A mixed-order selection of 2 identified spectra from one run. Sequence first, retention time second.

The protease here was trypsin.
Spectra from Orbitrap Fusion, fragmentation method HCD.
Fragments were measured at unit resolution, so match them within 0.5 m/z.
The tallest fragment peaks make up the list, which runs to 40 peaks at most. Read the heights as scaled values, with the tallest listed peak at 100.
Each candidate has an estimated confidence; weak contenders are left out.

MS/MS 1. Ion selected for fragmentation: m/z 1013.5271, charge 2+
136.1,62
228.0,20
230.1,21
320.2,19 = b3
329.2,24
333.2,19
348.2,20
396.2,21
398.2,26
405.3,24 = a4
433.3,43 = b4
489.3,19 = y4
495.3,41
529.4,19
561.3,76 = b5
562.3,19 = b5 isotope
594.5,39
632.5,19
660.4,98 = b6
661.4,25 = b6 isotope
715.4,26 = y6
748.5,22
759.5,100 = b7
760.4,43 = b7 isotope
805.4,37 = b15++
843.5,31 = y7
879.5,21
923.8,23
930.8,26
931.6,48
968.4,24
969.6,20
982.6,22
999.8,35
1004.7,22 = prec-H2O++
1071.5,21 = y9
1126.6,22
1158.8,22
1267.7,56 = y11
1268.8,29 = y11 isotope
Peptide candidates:
- [+27.9949]-HPGLQVVPVVEQPEAGWR (85%)
Retention time: 91.5 min

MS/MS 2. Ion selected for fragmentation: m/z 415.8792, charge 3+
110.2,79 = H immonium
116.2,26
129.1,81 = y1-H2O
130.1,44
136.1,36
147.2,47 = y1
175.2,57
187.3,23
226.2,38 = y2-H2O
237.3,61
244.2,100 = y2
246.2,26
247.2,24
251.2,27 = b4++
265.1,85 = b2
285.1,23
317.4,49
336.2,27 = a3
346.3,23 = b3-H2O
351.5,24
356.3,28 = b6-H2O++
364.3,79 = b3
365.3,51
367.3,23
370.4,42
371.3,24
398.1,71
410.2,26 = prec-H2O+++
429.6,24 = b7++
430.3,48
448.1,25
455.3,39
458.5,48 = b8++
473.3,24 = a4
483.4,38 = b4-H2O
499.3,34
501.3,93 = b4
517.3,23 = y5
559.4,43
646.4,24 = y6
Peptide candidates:
- [+27.9949]-VHVHVEEGSPK (85%)
Retention time: 29.4 min